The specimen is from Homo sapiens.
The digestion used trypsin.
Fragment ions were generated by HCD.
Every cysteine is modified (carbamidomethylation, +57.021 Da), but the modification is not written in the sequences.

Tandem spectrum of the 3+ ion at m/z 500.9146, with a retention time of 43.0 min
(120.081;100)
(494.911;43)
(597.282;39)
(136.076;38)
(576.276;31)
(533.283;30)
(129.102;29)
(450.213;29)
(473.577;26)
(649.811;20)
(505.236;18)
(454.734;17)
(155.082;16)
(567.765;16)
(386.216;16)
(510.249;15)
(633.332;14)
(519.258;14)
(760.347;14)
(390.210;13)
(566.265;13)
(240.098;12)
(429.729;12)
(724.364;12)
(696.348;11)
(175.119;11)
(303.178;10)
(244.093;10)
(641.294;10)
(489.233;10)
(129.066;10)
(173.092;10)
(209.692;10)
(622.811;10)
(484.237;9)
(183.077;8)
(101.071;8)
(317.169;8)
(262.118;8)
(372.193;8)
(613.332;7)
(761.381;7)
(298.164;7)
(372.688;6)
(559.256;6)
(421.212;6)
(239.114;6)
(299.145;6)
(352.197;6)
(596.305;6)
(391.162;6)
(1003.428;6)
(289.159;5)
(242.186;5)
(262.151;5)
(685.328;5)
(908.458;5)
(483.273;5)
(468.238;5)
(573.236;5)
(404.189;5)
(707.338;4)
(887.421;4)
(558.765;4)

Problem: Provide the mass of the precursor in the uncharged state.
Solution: Taking the proton mass 1.00728 off the m/z and then multiplying by 3 gives 1499.722 Da.

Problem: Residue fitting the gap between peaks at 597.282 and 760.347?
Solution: For a gap of 163.065, the match is tyrosine (Y), with residue mass 163.063.

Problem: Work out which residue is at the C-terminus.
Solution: R (arginine).

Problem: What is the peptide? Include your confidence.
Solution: QQLKDQYFM(+15.99)QR (firm)

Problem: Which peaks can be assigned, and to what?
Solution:
m/z 101.071: a1
m/z 120.081: imm. F
m/z 136.076: imm. Y
m/z 175.119: y1
m/z 239.114: b2-H2O
m/z 240.098: b2-NH3
m/z 242.186: internal-LK
m/z 244.093: internal-DQ
m/z 298.164: b5-H2O(2+)
m/z 299.145: y4(2+)
m/z 303.178: y2
m/z 352.197: b3-H2O
m/z 386.216: y3-CH4SO
m/z 450.213: y3
m/z 494.911: precursor-H2O(3+)
m/z 533.283: y4-CH4SO
m/z 566.265: y8(2+)
m/z 596.305: b5-NH3
m/z 597.282: y4
m/z 613.332: b5
m/z 622.811: y9(2+)
m/z 696.348: y5-CH4SO
m/z 724.364: b6-NH3
m/z 760.347: y5
m/z 887.421: b7-NH3
m/z 1003.428: y7

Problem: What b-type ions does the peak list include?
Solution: b5.

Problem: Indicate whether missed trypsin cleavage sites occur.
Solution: 1, on the C-terminal side of K4.